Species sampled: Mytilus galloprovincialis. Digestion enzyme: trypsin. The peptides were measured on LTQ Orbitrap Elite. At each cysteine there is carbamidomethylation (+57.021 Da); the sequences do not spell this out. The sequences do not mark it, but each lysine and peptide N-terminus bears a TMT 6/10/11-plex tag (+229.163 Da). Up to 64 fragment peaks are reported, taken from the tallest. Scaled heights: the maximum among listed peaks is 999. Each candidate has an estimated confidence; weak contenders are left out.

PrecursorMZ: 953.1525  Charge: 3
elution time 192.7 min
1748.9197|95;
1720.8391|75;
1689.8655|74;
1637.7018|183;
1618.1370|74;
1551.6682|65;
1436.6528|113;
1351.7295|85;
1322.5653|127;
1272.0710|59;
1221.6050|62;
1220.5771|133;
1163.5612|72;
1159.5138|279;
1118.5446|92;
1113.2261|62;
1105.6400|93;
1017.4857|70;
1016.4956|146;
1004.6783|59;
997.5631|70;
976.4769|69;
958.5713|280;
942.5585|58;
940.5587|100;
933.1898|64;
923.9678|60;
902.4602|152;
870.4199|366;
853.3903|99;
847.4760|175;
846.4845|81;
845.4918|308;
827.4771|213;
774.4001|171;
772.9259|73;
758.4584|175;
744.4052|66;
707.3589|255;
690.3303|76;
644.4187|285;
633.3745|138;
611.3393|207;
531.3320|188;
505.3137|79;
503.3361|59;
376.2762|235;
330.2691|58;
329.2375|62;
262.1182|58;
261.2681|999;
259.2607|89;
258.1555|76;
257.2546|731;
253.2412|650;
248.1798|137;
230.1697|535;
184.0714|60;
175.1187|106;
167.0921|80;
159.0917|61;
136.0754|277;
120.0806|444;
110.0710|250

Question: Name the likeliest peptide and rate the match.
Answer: AFYYQNFGITDFNTVDVQEK - secure, 99%

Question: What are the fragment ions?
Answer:
mz,ion
376.2762,y1
505.3137,y2
633.3745,y3
847.4760,y5
611.3393,b3
774.4001,b4
902.4602,b5
1016.4956,b6
1163.5612,b7
1220.5771,b8
120.0806,immonium F
136.0754,immonium Y
230.1697,tag ion

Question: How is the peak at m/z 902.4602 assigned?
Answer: The ion b5 gives the peak at m/z 902.4602; it corresponds to the first 5 residues (AFYYQ), charge 1+.

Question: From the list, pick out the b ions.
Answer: b3, b4, b5, b6, b7 and b8.

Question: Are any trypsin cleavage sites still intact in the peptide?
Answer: None present.

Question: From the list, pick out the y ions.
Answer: y1, y2, y3 and y5.